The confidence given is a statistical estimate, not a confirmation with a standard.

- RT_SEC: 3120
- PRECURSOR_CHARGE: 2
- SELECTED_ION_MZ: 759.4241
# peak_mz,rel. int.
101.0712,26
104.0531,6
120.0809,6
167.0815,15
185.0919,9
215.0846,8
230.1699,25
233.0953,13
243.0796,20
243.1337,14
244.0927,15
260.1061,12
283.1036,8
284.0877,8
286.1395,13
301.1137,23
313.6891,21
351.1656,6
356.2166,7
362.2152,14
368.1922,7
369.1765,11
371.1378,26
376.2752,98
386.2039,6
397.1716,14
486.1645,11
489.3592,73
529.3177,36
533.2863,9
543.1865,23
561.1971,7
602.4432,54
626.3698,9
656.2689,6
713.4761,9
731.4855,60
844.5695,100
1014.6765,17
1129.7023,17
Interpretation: EMQDGILELIK[+229.1629]
Certainty: very high
Formula: C64[13C]4H117N14[15N]O21S
Error: -2.5 ppm
Matched intensity: 78%
Bonds covered: 8 of 10
Neutral mass: 1516.834 Da
Fragment matches:
844.5695	y5
376.2752	y1
489.3592	y2
731.4855	y4
602.4432	y3
101.0712	imm. Q
371.1378	b3-H2O
230.1699	cleaved tag
301.1137	internal QDG
543.1865	b5-H2O
243.0796	b2-H2O
1129.7023	y8
1014.6765	y7
244.0927	internal QD
243.1337	internal LE
286.1395	internal DGI
233.0953	a2
260.1061	internal MQ
486.1645	b4-H2O
713.4761	y4-H2O
561.1971	b5
356.2166	internal ILE
104.0531	imm. M
656.2689	b6-H2O

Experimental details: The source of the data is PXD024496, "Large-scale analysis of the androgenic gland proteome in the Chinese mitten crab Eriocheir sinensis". Material from Eriocheir sinensis was analysed. Conditions of this sample: material: androgenic gland. The proteins were cleaved with trypsin. Instrument = Q Exactive HF; fragmentation = HCD.